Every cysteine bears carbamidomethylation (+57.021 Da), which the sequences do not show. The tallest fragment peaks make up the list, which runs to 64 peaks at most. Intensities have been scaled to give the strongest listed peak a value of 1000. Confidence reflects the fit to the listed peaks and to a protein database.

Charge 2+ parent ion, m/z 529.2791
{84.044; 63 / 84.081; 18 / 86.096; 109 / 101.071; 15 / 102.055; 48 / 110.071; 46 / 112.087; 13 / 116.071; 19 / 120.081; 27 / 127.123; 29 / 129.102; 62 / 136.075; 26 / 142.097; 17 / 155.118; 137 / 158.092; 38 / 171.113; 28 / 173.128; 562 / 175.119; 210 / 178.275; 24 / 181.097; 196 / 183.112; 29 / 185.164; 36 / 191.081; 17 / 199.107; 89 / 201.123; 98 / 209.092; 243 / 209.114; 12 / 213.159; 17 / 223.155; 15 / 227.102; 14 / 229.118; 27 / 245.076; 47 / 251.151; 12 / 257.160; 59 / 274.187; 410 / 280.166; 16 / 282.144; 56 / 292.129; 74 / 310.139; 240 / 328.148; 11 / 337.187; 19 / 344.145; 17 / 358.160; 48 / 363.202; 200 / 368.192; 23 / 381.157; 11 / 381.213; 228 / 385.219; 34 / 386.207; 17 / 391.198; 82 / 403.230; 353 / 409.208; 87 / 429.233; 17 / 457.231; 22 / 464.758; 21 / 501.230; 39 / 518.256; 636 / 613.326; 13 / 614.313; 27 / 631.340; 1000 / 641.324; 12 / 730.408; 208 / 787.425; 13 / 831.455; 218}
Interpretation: EPTVIDEVR - 0.99
Modified residues: none | Elemental formula: C45H76N12O17 | Precursor mass error: -1.4 ppm | Share of listed intensity explained: 78% | Backbone bonds with an ion: 8 of 8 | Neutral mass: 1056.544 Da | Residues the ladder does not order: none
Fragment assignments:
| m/z | ion |
|---|---|
| 175.119 | y1 |
| 274.187 | y2 |
| 403.230 | y3 |
| 518.256 | y4 |
| 631.340 | y5 |
| 730.408 | y6 |
| 831.455 | y7 |
| 464.758 | y8++ |
| 227.102 | b2 |
| 328.148 | b3 |
| 158.092 | y1-NH3 |
| 257.160 | y2-NH3 |
| 385.219 | y3-H2O |
| 386.207 | y3-NH3 |
| 501.230 | y4-NH3 |
| 613.326 | y5-H2O |
| 614.313 | y5-NH3 |
| 209.092 | b2-H2O |
| 310.139 | b3-H2O |
| 409.208 | b4-H2O |
| 102.055 | a1 |
| 199.107 | a2 |
| 173.128 | internal TV-CO |
| 183.112 | internal TV-H2O |
| 185.164 | internal VI-CO |
| 201.123 | internal TV |
| 213.159 | internal VI |
| 229.118 | internal ID |
| 245.076 | internal DE |
| 344.145 | internal DEV |
| 358.160 | internal IDE |
| 429.233 | internal TVID |
| 457.231 | internal VIDE |
| 84.044 | immonium E-H2O |
| 86.096 | immonium L/I |
| 112.087 | immonium R-NH3 |

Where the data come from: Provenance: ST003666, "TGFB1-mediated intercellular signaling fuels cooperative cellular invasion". The sample analysed here came from Homo sapiens. Recorded for this sample: material: conditioned medium; strain: leader subpopulation. Proteolytic enzyme: trypsin. The fragmentation method was HCD, and the measurements were made on Thermo Orbitrap Fusion Lumos Tribrid.